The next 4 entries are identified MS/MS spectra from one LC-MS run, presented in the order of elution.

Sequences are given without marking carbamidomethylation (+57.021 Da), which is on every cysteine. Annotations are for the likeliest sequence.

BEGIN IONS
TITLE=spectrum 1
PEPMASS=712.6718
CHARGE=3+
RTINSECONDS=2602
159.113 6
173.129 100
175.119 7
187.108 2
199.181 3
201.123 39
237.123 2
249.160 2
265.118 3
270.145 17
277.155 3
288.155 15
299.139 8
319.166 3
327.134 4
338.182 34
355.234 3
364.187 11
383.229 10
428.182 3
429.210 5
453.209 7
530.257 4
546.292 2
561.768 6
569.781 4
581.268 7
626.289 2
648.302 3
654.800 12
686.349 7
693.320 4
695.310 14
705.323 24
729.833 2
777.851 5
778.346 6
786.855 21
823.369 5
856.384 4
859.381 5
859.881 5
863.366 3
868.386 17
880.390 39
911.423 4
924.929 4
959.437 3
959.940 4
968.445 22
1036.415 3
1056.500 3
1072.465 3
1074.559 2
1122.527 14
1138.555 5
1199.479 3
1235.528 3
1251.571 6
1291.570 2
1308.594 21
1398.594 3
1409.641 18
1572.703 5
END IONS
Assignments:
y(6)	695.310
y(10)	1122.527
y(10)^2	561.768
y(11) +E	1251.571
y(11)^2	626.289
y(12) +G	1308.594
y(12)^2	654.800
y(13) +T	1409.641
y(13)^2	705.323
y(14) +Y	1572.703
y(14)^2	786.855
y(15)^2 +Y	868.386
y(16)^2 +L	924.929
y(17)^2 +S	968.445
b(2) +SI	201.123
b(3) +S	288.155
y(12)-NH3	1291.570
y(14)-H2O^2	777.851
y(14)-NH3^2	778.346
y(15)-H2O^2	859.381
y(15)-NH3^2	859.881
y(17)-H2O^2	959.437
y(17)-NH3^2	959.940
b(3)-H2O	270.145
b(4)-H2O	383.229
b(5)-H2O	546.292
a(2)	173.129
int. YT-CO	237.123
int. LY-CO	249.160
int. YT	265.118
int. LY	277.155
int. YY-CO	299.139
int. YY	327.134
int. SLY	364.187
int. YYT	428.182
Peptide matches:
#1 SISLYYTGEKGQNQDYRGG (prob. 0.98)
Share of listed intensity explained: 71%
Bond coverage: 9 of 18
Order taken from the database: S1-I2, K10-N13, Q14-G19

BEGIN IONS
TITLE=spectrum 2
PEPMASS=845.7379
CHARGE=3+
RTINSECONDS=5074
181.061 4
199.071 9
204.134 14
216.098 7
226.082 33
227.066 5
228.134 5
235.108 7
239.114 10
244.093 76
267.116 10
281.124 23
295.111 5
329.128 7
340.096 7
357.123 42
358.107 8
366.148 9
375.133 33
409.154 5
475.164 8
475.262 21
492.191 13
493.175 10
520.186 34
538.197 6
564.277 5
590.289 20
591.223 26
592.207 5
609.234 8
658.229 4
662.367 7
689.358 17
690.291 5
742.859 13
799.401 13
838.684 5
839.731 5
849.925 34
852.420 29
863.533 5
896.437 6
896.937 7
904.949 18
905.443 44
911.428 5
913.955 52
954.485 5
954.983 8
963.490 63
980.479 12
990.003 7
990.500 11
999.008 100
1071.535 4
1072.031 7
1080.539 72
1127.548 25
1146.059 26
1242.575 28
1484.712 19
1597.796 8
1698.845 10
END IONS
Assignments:
y(5)	590.289
y(10)	1242.575
b(2) +EN	244.093
b(3) +M	375.133
b(4) +Y	538.197
b(5) +A	609.234
y(15)-H2O^2	905.443
y(16)-H2O^2	954.983
y(17)-H2O^2	990.500
y(18)-H2O^2	1072.031
b(2)-H2O	226.082
b(2)-NH3	227.066
b(3)-H2O	357.123
b(3)-NH3	358.107
b(4)-H2O	520.186
b(5)-H2O	591.223
b(5)-NH3	592.207
b(6)-H2O	690.291
a(2)	216.098
parent-H2O^3	839.731
int. MYA	366.148
int. NMY	409.154
Peptide matches:
#1 ENMYAVQTLKDFQYVDRDGKD (prob. 0.90)
Share of listed intensity explained: 37%
Bond coverage: 6 of 20
Order taken from the database: E1-N2, V6-D11, F12-D16, R17-D21

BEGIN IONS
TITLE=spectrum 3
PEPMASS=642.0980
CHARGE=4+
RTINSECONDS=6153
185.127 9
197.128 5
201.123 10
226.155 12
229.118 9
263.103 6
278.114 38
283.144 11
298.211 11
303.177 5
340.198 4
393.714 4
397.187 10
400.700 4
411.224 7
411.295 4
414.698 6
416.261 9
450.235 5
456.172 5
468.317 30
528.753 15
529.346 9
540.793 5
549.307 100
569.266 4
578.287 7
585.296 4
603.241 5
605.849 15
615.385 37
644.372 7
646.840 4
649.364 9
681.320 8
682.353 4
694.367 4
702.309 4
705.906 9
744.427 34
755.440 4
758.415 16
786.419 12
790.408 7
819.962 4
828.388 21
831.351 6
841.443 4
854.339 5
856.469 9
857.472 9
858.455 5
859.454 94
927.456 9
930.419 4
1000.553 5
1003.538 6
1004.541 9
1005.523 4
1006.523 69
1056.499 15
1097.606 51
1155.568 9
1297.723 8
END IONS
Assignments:
y(3) +QRL	416.261
y(4) +L	529.346
b(2) +PK	226.155
b(7)	681.320
b(8) +F	828.388
b(8)^2	414.698
b(9) +V	927.456
b(10) +E	1056.499
b(10)^2	528.753
b(11) +V	1155.568
b(11)^2	578.287
Peptide matches:
#1 PKPGDGEFVEVISLPKN[Deamidated]DLLQRL (prob. 0.85)
#2 PKPGDGEFVEVISLPKNDLLQRL as its M+1 isotope (prob. 0.05)
Share of listed intensity explained: 14%
Bond coverage: 8 of 22
Order taken from the database: P1-K2, P3-E7, I12-L19, Q21-L23

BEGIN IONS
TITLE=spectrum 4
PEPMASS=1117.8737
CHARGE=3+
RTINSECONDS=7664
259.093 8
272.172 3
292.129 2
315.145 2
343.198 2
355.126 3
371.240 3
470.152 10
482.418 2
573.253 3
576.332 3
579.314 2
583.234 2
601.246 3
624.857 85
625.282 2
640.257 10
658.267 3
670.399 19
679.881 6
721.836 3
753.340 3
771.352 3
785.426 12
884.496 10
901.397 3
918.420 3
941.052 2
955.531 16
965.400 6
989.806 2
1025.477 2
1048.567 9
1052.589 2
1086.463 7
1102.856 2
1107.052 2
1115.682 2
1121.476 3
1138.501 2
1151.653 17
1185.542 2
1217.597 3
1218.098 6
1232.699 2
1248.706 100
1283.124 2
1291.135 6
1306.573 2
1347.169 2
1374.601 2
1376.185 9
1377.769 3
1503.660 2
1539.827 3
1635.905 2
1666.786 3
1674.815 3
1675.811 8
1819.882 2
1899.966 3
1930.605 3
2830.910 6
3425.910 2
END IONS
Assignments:
y(6)	670.399
y(7) +D	785.426
y(8) +V	884.496
y(9) +A	955.531
y(11) +PV	1151.653
y(11)^2	576.332
y(12) +P	1248.706
y(12)^2	624.857
y(14) +YQ	1539.827
y(19)^2	1107.052
y(23)^2	1347.169
b(2) +EE	259.093
b(5) +NDL	601.246
b(6) +G	658.267
b(7) +L	771.352
b(8) +F	918.420
b(10) +GY	1138.501
y(13)-H2O^2	679.881
b(3)-H2O	355.126
b(4)-H2O	470.152
b(5)-H2O	583.234
b(6)-H2O	640.257
b(7)-H2O	753.340
b(8)-NH3	901.397
b(10)-NH3	1121.476
b(11)-H2O	1306.573
a(5)	573.253
parent^2	1675.811
int. YQ	292.129
int. WQ	315.145
int. PPVAVD	579.314
Peptide matches:
#1 EENDLGLFGYWQTEEYQPPVAVDGKVPRN as its M+1 isotope (prob. 0.90)
Share of listed intensity explained: 75%
Bond coverage: 13 of 28
Order taken from the database: N3-L5, G9-Y10, W11-E15, Y16-Q17, P19-V20, G24-N29

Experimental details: Taxonomy: Homo sapiens. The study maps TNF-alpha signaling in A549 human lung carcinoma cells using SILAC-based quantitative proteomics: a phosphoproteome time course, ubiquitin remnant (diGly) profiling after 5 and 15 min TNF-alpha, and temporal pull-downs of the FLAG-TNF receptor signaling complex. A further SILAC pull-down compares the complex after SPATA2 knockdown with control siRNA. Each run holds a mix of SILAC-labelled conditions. Fragmentation was carried out by HCD.